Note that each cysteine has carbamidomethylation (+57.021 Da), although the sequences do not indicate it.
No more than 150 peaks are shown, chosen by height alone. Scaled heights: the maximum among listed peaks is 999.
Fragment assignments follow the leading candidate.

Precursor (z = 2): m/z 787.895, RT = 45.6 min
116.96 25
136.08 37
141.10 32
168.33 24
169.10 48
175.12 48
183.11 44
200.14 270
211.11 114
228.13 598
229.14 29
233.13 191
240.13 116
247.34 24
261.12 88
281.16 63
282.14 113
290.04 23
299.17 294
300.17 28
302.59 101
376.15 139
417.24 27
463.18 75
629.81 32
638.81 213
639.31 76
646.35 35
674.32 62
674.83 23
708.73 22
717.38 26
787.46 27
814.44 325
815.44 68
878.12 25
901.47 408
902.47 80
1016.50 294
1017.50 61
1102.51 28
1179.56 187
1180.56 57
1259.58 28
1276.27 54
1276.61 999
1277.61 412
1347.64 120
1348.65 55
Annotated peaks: 136.08 (Y immonium), 141.10 (int. AP-CO), 169.10 (int. AP), 175.12 (y(1)), 200.14 (a(2)), 211.11 (b(2)-NH3), 228.13 (b(2)), 229.14 (b(2) 13C), 233.13 (int. PY-CO), 261.12 (int. PY), 281.16 (b(3)-H2O), 282.14 (b(3)-NH3), 299.17 (b(3)), 300.17 (b(3) 13C), 376.15 (int. PYD), 417.24 (y(3)), 463.18 (int. PYDS), 629.81 (y(11)-H2O(2+)), 638.81 (y(11)(2+)), 639.31 (y(11)(2+) 13C), 646.35 (y(5)), 717.38 (y(6)), 814.44 (y(7)), 815.44 (y(7) 13C), 901.47 (y(8)), 902.47 (y(8) 13C), 1016.50 (y(9)), 1017.50 (y(9) 13C), 1179.56 (y(10)), 1180.56 (y(10) 13C), 1259.58 (y(11)-NH3), 1276.61 (y(11)), 1277.61 (y(11) 13C), 1347.64 (y(12)), 1348.65 (y(12) 13C)
Candidate peptides:
1. NLAPYDSPATQLER	99%
Modifications: none; Formula: C68H107N19O24

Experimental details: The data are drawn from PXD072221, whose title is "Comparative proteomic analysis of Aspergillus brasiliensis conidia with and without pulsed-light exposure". The material is from Aspergillus brasiliensis CBS 101740. Conditions of this sample: strain: CBS 101740; material: conidia; treatment: untreated control; dose: 0 J/cm2. The proteins were cleaved with trypsin. Measurements were performed with Q Exactive HF as the instrument.